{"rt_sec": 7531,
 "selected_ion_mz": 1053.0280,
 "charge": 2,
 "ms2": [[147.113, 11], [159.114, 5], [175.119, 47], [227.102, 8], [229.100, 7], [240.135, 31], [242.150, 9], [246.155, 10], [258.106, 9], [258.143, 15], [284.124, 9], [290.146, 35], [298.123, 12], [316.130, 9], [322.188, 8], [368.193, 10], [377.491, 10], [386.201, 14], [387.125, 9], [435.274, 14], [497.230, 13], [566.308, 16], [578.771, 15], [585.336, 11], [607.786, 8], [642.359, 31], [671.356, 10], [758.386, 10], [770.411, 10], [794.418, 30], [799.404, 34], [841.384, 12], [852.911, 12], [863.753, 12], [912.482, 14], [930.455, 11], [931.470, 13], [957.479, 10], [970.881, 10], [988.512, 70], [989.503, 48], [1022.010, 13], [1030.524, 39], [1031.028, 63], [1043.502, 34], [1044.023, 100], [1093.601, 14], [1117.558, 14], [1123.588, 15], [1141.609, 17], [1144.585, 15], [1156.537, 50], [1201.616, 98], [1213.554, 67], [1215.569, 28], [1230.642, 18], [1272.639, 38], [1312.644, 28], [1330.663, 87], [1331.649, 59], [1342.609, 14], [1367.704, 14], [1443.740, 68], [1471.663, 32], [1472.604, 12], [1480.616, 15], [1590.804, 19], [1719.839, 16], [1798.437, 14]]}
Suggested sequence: EKQEFLEGGVGHVEMLFR, probability 99%
Molecular formula: C94H145N25O28S | Calculated mass: 2104.0412 Da | Precursor mass error: +0.1 ppm | Intensity explained: 44% | Protein: WD repeat domain phosphoinositide-interacting protein 3 (WDR45B, Q5MNZ6) | Protein positions: 45-62 | Protein's organism: Homo sapiens
Assignments:
y(1)+: 175.119
b(2)-H2O+: 240.135
QE internal: 258.106
b(2)+: 258.143
y(2)+: 322.188
b(3)-H2O+: 368.193
b(3)+: 386.201
y(3)+: 435.274
b(4)-H2O+: 497.230
y(4)+: 566.308
b(6)-NH3+: 758.386
y(6)+: 794.418
y(7)+: 931.470
y(8)+: 988.512
parent-H2O++: 1044.023
b(10)+: 1117.558
y(10)+: 1144.585
y(11)+: 1201.616
y(12)-H2O+: 1312.644
y(12)+: 1330.663
y(13)+: 1443.740
y(14)+: 1590.804
y(15)+: 1719.839

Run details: Source species: Homo sapiens. Sample details: strain: LoVo. Protein cleavage by trypsin. MS2 fragmentation method: HCD.